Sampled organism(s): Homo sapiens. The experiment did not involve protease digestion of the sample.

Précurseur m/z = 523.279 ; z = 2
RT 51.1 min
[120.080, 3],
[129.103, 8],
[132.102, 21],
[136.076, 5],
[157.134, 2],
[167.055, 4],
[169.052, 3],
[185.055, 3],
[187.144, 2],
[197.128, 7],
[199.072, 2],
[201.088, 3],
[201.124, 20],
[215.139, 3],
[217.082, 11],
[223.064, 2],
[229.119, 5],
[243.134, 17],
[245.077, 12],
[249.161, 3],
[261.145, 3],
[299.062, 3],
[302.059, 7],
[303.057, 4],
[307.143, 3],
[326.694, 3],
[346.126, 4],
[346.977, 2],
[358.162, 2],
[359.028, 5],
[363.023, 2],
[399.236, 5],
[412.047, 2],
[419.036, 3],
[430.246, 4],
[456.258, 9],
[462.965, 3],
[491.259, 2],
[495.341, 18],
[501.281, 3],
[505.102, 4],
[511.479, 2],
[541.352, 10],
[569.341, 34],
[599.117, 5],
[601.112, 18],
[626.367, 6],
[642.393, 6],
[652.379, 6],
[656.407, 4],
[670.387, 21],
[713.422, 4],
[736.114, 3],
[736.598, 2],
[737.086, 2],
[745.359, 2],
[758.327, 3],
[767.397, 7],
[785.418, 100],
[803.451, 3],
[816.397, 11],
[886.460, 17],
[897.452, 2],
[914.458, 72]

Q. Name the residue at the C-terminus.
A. That is leucine or isoleucine (L/I).

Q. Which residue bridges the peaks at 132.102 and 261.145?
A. Here the gap is 129.043, a match for glutamate (E) with its residue mass of 129.043.

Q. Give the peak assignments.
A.
132.102  y1
187.144  internal LT-CO
197.128  internal LT-H2O
199.072  internal TD-H2O
215.139  internal LT
217.082  internal TD
243.134  y2-H2O
245.077  internal DE
261.145  y2
326.694  b6-H2O++
346.126  internal TDE
358.162  y3-H2O
399.236  b3
456.258  b4
569.341  b5
642.393  a6
652.379  b6-H2O
670.387  b6
785.418  b7
886.460  a8
914.458  b8

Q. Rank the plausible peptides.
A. RLEGLTDEI (99%)

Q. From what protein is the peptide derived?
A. Keratin, type II cytoskeletal 8 (KRT8, P05787), residues 213 to 221.

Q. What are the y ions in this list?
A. y1 and y2.

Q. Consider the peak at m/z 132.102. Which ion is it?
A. The identity of the m/z 132.102 peak is y1: the last residue (I), charge 1+.

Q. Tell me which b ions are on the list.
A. b3, b4, b5, b6, b7 and b8.